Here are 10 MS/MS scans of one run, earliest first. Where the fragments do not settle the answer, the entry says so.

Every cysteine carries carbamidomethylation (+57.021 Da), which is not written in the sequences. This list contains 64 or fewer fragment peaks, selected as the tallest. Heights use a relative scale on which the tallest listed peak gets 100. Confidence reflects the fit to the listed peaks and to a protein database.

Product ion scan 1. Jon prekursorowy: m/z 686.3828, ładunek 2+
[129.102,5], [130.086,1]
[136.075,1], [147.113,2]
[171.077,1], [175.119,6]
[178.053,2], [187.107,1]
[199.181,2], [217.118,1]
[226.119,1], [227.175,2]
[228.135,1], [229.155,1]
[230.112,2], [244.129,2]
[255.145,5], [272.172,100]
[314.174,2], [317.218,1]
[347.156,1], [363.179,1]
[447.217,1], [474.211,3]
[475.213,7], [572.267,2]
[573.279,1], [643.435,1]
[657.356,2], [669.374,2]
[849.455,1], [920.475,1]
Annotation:
y1 +K 147.11
y8 849.46
y9 +A 920.48
b2 +LI 227.18
y1-H2O 129.10
y1-NH3 130.09
a2 199.18
Putative peptide: LISHAGSLM[+15.9949]NLAK isolated at M+1 (prob. 70%) / LDANRVEKEGLK (prob. 10%)

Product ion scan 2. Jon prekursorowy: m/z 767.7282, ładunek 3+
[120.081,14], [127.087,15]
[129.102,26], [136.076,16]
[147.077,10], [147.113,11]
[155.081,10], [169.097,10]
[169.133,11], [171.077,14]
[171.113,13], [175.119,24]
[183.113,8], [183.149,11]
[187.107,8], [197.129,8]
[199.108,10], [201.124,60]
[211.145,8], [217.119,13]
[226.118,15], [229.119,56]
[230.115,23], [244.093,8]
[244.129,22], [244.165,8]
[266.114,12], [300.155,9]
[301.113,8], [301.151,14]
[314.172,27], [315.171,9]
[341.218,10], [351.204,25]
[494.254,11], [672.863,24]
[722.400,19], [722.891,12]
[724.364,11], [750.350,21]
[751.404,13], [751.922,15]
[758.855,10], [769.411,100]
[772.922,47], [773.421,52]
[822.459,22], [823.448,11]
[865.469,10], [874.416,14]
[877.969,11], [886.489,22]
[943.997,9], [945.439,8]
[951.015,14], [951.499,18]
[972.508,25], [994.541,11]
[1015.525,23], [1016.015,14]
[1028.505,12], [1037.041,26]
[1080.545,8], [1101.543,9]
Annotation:
y1 +R 175.12
y11 2+ 672.86
y12 2+ +V 722.40
y13 2+ +T 772.92
y14 2+ +V 822.46
y15 2+ +Q 886.49
y16 2+ +D 944.00
y17 2+ +G 972.51
y18 2+ +E 1037.04
y19 2+ +E 1101.54
b2 +VE 229.12
y15-NH3 2+ 877.97
y18-NH3 2+ 1028.51
a2 201.12
int(GDQ) 301.11
y13 2+ iso1 773.42
Putative peptide: VEEGDQVTVGQCRPLSK[+43.0058]TVR (prob. 70%)

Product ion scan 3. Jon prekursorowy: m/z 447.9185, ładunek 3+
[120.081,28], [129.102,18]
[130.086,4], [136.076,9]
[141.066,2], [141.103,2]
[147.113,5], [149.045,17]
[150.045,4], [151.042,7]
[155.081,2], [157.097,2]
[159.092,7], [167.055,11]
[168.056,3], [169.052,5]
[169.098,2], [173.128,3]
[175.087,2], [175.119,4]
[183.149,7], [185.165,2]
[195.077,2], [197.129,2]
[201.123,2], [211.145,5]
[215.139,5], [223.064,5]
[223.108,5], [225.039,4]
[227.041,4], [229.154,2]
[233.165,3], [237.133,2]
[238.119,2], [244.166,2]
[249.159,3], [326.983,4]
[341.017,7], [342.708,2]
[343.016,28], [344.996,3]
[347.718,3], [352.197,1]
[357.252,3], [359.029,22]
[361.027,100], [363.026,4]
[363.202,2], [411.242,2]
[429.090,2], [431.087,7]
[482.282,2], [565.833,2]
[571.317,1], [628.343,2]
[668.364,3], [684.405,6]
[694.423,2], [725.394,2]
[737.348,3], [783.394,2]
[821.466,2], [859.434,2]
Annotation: -
Putative peptide: unknown

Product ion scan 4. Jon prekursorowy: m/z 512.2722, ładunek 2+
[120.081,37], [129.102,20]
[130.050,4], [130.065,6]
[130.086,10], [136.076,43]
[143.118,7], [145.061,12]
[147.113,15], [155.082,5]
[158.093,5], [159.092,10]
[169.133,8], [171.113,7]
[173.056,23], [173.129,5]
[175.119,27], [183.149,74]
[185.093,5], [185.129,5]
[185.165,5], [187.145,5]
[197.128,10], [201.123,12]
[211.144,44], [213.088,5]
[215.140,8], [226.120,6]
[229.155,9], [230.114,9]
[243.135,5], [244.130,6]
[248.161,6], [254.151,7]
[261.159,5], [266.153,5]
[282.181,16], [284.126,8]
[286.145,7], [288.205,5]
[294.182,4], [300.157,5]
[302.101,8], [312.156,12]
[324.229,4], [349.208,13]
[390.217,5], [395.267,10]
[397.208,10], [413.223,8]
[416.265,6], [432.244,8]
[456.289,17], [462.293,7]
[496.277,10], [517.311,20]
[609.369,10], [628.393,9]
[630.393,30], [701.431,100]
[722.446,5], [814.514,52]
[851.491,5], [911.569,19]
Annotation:
y1 +K 147.11
y2 +T 248.16
y3 +T 349.21
y4 +I 462.29
y6 +LF 722.45
y7 +E 851.49
b1 +[+43.0058]-E 173.06
b2 +E 302.10
y1-H2O 129.10
y1-NH3 130.09
a1 145.06
immonium F 120.08
Putative peptide: [+43.0058]-EELFITTK (prob. 75%)

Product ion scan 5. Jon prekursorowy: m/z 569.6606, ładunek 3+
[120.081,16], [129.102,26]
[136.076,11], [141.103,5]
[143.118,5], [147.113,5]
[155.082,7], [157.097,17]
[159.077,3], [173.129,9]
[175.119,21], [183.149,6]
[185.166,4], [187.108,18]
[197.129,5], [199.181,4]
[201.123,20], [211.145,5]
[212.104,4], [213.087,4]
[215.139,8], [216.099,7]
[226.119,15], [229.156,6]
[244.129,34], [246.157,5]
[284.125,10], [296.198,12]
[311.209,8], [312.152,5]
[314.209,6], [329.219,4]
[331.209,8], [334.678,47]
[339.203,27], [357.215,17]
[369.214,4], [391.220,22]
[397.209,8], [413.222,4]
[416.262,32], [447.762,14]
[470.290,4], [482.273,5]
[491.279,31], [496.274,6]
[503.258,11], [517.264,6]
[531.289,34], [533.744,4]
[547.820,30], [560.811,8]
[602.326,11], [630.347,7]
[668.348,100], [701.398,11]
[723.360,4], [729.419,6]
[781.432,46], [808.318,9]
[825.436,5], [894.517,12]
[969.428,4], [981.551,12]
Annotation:
y1 +R 175.12
y3 +GV 331.21
y5 +GD 503.26
y6 +V 602.33
y7 +V 701.40
a2 143.12
Putative peptide: IGPNVTIGPGVVVGDGVR isolated at M+1 (prob. 75%)

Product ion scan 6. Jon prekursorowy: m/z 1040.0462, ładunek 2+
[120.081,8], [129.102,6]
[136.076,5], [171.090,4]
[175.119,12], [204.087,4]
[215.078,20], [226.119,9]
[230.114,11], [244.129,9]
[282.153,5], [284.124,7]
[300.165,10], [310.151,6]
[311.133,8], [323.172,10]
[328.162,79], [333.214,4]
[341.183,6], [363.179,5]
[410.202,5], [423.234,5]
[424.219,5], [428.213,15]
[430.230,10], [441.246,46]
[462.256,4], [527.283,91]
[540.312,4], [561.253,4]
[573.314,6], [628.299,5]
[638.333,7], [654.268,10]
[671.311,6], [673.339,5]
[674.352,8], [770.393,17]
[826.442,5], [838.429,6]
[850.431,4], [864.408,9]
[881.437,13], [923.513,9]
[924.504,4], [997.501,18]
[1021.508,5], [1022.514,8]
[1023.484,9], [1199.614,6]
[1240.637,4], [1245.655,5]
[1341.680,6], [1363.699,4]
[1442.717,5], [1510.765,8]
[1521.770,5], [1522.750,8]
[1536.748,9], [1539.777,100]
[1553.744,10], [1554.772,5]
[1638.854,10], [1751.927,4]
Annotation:
y1 +R 175.12
y7 923.51
y10 +TTD 1240.64
y11 +T 1341.68
y12 +T 1442.72
y13 +P 1539.78
y13 2+ 770.39
y14 +V 1638.85
y15 +L 1751.93
b2 +[+43.0058]-NG 215.08
b3 +L 328.16
b4 +L 441.25
b5 +V 540.31
y8-NH3 1021.51
y13-H2O 1521.77
y13-NH3 1522.75
y16-NH3 2+ 924.50
b3-H2O 310.15
b3-NH3 311.13
b4-H2O 423.23
b4-NH3 424.22
a3 300.17
Putative peptide: [+43.0058]-NGLLVPTTTTDQELQHLR (prob. 60%)

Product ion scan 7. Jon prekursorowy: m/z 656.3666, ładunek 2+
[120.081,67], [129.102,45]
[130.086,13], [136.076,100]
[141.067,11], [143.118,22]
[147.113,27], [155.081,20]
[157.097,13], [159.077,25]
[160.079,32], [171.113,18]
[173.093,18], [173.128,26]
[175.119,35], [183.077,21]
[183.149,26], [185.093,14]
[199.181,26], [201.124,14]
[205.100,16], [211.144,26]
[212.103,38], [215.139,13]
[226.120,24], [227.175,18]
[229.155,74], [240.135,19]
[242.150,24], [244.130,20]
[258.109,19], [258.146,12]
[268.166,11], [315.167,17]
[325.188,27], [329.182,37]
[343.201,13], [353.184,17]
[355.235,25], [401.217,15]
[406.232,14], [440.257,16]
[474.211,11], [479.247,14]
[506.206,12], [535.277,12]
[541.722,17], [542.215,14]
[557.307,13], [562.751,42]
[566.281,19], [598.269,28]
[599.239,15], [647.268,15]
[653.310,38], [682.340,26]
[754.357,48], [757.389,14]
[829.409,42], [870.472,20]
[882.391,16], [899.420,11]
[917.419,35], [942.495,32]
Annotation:
y1 +R 175.12
y3 +PE 401.22
y5 +GV 557.31
y7 +AE 757.39
y8 +I 870.47
b2 +[+43.0058]-TI 258.15
b3 +A 329.18
b2-H2O 240.14
Putative peptide: [+43.0058]-TIAIIAEGVPER (prob. 40%)

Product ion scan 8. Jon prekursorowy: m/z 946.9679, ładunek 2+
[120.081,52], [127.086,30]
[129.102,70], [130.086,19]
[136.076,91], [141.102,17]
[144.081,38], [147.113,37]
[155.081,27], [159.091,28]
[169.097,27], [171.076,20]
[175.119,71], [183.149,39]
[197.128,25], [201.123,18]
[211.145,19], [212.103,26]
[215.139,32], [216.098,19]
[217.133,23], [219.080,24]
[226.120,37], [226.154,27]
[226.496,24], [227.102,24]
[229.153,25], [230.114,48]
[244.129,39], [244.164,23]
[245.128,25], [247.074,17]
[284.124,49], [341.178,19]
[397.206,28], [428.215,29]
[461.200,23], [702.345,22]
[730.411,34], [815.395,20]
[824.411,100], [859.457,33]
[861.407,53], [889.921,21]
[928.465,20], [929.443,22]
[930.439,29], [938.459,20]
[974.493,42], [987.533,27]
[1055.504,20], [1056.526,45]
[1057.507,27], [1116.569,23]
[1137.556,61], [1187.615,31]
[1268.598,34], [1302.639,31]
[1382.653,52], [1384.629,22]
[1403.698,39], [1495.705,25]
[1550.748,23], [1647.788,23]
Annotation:
y1 +R 175.12
y8 861.41
y9 +I 974.49
y10 +Y 1137.56
y11 +M 1268.60
y12 +N 1382.65
b2 +GP 155.08
b3 +E 284.12
b4 +L 397.21
a2 127.09
immonium Y 136.08
Putative peptide: GPELLNMYIGESEANVR isolated at M+1 (prob. 99%)
Mods: none
Chemical formula: C81H130N22O28S
Order not shown by the fragments: G1-P2, G10-V16

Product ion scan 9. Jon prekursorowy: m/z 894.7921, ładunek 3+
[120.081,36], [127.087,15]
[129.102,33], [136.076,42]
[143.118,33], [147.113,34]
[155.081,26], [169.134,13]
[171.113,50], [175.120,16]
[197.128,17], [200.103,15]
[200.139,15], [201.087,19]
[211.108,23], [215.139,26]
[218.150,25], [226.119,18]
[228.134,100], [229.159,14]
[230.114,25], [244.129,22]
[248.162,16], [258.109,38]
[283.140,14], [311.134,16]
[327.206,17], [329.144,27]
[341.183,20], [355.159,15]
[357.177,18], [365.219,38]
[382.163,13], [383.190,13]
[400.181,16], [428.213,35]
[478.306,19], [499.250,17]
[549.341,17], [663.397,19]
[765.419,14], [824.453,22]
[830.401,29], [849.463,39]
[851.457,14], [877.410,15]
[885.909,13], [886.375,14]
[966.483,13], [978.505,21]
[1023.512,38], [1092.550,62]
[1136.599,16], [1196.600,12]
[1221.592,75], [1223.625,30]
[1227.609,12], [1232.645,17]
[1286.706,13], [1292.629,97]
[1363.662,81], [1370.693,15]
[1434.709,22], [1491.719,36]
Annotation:
y1 +K 147.11
y2 +T 248.16
y7 765.42
y11 1232.65
y22 2+ 1227.61
b2 +VQ 228.13
b3 +V 327.21
y1-H2O 129.10
y18-H2O 2+ 966.48
y19-NH3 2+ 1023.51
b2-NH3 211.11
a2 200.14
int(PQE) 355.16
int(QVQ[+0.9840]) 357.18
immonium F 120.08
immonium Y 136.08
Putative peptide: VQVQ[+0.9840]YLGSTHTFSPQEISAM[+15.9949]VLTK isolated at M+1 (prob. 40%) / VQVQYLGSTHTFSPQ[+0.9840]EISAM[+15.9949]VLTK isolated at M+1 (prob. 20%) / VQVQYLGSTHTFSPQEISAM[+15.9949]VLTK isolated at M+2 (prob. 10%)

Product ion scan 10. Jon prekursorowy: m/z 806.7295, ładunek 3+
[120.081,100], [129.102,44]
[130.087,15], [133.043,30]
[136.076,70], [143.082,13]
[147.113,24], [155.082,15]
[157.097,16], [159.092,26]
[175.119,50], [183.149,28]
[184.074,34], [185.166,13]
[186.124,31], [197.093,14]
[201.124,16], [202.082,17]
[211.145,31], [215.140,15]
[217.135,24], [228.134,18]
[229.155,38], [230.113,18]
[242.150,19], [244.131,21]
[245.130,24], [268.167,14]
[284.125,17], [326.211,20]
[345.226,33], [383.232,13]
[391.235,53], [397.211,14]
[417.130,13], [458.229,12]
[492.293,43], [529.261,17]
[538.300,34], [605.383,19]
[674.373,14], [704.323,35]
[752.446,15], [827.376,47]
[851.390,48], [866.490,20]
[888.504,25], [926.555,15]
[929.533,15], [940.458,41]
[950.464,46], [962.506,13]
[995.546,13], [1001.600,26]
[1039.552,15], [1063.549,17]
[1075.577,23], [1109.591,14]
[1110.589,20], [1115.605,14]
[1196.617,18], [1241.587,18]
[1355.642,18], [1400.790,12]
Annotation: -
Putative peptide: no peptide assigned

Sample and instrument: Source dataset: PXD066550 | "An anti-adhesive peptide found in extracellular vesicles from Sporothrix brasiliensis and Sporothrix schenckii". The sample analysed here came from Sporothrix sp. Enzyme: trypsin. The mass spectrometer used was Orbitrap Exploris 480, with HCD as the fragmentation method.